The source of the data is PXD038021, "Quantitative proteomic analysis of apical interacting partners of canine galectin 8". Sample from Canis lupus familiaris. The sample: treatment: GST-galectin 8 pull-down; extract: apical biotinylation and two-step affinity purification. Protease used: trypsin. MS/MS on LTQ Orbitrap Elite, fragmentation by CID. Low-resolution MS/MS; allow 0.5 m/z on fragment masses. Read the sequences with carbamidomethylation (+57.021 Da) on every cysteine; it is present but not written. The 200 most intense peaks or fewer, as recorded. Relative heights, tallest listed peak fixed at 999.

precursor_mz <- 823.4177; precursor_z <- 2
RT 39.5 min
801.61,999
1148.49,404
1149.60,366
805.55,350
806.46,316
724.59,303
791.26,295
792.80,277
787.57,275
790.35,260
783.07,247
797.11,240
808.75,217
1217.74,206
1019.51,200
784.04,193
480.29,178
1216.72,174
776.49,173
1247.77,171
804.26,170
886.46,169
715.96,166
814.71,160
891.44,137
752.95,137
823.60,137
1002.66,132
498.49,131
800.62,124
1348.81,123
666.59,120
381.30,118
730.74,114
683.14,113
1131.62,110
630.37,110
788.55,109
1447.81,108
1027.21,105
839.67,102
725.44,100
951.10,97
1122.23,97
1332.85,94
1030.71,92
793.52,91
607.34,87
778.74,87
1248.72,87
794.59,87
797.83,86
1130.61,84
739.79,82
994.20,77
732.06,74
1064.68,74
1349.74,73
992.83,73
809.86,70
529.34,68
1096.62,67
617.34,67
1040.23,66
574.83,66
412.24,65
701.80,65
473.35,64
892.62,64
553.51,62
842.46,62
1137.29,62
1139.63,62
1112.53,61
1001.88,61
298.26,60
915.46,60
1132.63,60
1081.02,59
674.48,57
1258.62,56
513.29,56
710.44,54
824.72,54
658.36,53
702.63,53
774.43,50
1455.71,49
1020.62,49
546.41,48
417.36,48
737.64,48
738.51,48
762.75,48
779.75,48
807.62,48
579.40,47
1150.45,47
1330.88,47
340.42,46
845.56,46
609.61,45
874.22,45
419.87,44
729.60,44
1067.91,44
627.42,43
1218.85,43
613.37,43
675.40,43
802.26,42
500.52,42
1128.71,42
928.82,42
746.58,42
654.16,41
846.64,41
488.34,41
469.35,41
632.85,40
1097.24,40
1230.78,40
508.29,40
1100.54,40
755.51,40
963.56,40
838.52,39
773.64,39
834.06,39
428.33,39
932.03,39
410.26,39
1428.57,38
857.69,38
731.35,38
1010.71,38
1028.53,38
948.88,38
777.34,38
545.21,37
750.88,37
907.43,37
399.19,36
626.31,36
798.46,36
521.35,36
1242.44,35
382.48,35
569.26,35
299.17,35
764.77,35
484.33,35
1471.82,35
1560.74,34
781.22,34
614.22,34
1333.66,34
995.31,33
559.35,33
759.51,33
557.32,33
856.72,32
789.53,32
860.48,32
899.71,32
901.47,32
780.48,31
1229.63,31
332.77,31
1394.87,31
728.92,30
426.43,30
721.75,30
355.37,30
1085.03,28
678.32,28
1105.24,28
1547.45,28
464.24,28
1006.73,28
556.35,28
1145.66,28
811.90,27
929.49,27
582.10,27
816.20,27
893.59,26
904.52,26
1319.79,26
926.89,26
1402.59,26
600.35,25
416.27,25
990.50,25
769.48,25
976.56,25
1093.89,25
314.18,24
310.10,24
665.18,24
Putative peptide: VVVTVEQTDEELER, secure, 99%
Molecular formula: C69H116N18O28
Precursor mass error: +0.1 ppm
Matched intensity: 18%
Protein match: Serine palmitoyltransferase 1 (SPTLC1, A0A8C0MMP0)
Observed mass: 1644.821 Da
Order not fixed by the main ion series: T4-V5, D9-E10, L12-E13
Annotated peaks: 298.26 = b3; 381.30 = b4-H2O; 382.48 = b4-H2O 13C; 417.36 = y3; 480.29 = b5-H2O; 498.49 = b5; 546.41 = y4; 627.42 = b6; 658.36 = y5-NH3; 724.59 = y12++; 755.51 = b7; 790.35 = y6; 814.71 = precursor-H2O++; 838.52 = b8-H2O; 891.44 = y7; 892.62 = y7 13C; 1019.51 = y8; 1020.62 = y8 13C; 1100.54 = b10; 1148.49 = y9; 1149.60 = y9 13C; 1447.81 = y12; 1471.82 = b13